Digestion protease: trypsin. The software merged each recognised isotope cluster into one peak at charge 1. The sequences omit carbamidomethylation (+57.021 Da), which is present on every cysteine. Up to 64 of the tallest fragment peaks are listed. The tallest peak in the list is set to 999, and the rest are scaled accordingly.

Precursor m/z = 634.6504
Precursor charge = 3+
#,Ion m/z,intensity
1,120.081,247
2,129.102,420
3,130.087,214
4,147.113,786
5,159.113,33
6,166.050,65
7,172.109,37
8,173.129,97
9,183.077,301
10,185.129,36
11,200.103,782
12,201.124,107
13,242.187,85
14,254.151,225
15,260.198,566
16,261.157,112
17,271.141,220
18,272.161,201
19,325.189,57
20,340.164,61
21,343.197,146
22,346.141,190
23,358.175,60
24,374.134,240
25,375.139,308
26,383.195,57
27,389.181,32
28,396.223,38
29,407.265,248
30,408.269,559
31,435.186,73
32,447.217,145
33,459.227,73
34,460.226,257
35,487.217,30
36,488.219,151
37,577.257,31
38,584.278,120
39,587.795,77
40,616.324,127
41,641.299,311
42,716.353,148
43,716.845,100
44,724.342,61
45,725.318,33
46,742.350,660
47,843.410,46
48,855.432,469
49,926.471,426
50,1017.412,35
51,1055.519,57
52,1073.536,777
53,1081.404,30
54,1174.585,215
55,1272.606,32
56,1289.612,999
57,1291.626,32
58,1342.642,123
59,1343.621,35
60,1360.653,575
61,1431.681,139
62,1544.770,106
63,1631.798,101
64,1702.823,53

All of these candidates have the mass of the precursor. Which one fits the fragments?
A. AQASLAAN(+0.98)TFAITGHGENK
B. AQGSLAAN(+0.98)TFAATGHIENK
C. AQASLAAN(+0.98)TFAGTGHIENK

Which one? A, AQASLAAN(+0.98)TFAITGHGENK. b and y ions with a match: 21 for A, 4 for B and 17 for C.

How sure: very strong, 99%
Fragment matches:
mz,ion
120.081,imm. F
129.102,y1-H2O
130.087,y1-NH3
147.113,y1
172.109,a2
173.129,int(SL-CO)
183.077,b2-NH3
185.129,int(LA)
200.103,b2
201.124,int(SL)
254.151,int(ASL-H2O)
261.157,y2
271.141,b3
272.161,int(ASL)
340.164,b4-H2O
343.197,int(ASLA)
358.175,b4
435.186,int(AN(+0.98)TF)
447.217,y4
584.278,y5
587.795,y11^2
641.299,y6
716.353,y14^2
724.342,y7-H2O
725.318,y7-NH3
742.350,y7
843.410,y17-NH3^2
855.432,y8
926.471,y9
1055.519,y10-H2O
1073.536,y10
1174.585,y11
1289.612,y12
1342.642,y13-H2O
1343.621,y13-NH3
1360.653,y13
1431.681,y14
1544.770,y15
1631.798,y16
1702.823,y17